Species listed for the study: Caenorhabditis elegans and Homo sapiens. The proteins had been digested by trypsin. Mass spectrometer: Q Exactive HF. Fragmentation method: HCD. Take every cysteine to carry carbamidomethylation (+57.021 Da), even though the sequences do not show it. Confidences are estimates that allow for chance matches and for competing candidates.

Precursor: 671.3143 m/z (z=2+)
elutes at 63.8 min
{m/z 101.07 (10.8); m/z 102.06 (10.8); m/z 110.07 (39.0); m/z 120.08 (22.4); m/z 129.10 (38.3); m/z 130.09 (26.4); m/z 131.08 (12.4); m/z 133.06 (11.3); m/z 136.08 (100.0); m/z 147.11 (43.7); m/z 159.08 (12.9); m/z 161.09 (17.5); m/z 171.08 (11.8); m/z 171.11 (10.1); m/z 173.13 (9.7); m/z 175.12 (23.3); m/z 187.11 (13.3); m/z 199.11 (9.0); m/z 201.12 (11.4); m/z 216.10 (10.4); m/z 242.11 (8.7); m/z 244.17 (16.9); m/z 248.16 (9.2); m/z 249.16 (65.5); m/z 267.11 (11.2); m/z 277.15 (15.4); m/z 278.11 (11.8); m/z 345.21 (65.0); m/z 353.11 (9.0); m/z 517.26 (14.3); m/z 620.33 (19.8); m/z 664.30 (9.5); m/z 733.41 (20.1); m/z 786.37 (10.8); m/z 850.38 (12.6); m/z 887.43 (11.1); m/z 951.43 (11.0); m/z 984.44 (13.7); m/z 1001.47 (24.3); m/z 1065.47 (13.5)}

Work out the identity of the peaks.
129.10 → y1-18
130.09 → y1-17
136.08 → imm Y
147.11 → y1
171.11 → int PT-28
199.11 → int PT
216.10 → int NT
248.16 → y2
249.16 → a2
277.15 → b2
278.11 → int YN
345.21 → y3
517.26 → y5
664.30 → y6
850.38 → y7
887.43 → y8-64
951.43 → y8
1001.47 → y9-64
1065.47 → y9

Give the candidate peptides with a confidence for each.
IYNTWM[+15.9949]GDPTK, probability 99%